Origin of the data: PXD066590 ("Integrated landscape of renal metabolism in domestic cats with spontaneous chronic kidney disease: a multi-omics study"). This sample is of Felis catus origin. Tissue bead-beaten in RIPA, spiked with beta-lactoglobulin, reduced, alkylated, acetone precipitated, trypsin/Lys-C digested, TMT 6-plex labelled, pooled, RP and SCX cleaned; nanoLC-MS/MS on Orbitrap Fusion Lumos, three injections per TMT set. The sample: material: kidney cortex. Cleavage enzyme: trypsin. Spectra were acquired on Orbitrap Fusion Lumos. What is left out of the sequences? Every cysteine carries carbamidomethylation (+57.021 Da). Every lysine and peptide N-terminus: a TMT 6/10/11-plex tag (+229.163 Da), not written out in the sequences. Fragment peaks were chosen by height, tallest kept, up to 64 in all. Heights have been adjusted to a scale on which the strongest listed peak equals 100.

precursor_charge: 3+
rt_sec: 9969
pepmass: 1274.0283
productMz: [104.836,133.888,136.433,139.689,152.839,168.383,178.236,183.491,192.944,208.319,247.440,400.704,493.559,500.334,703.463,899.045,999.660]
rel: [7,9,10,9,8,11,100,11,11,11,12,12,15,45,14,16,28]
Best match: AILKDPPVILYDEATSSLDSITEETILGAMR
Conf.: tentative
Lower-ranked matches: none in contention
Neutral mass: 3819.063 Da
Fragment assignments: b5+ (999.660) | b5++ (500.334) | b9++ (703.463) | b12++ (899.045)